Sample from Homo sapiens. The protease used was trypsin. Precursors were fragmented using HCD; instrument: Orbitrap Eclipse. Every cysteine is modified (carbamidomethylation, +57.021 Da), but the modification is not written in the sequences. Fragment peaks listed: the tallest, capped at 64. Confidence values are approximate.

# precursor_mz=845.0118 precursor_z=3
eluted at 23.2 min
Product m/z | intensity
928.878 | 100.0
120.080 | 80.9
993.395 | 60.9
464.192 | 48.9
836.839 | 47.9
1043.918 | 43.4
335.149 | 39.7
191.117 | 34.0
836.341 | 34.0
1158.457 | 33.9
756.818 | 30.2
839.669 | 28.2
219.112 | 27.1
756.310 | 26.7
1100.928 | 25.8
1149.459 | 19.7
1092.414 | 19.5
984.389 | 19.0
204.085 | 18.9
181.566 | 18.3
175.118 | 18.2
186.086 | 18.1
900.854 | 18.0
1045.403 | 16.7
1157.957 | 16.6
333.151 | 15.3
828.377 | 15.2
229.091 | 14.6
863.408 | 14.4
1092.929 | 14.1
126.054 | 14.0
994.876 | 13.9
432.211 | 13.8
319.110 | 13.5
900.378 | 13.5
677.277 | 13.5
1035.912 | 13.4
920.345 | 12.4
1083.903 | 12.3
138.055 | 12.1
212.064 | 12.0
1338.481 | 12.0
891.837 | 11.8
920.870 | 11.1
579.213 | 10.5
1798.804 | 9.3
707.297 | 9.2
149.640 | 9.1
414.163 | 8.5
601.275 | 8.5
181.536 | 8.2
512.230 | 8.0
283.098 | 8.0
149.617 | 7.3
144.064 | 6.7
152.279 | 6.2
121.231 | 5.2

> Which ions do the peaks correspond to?
  928.878 y15 2+
  120.080 imm. F
  993.395 y16 2+
  464.192 y3
  836.839 y13 2+ isotope
  1043.918 y17 2+
  335.149 y2
  191.117 a2
  836.341 y13 2+
  1158.457 y19 2+ isotope
  756.818 y12 2+ isotope
  219.112 b2
  756.310 y12 2+
  1100.928 y18 2+
  1149.459 y19-NH3 2+
  1092.414 y18-NH3 2+
  984.389 y16-H2O 2+
  175.118 y1
  186.086 AN internal
  1157.957 y19 2+
  333.151 b3
  229.091 NN internal
  863.408 y6
  432.211 y6 2+
  900.378 y14 2+
  677.277 b6
  920.345 y15-NH3 2+
  891.837 y14-NH3 2+
  579.213 y4

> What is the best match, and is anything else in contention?
FANNTEGQCGTCTNDRKDECR, 99%

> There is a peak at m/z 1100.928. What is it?
Identity of m/z 1100.928: y18 2+ - the last 18 residues (NTEGQCGTCTNDRKDECR), charge 2+.

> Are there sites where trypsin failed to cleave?
Missed cleavages: 2; C-terminal to R16 and K17.

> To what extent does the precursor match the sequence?
By calculation the m/z is 845.0131, which means an error of -1.6 ppm.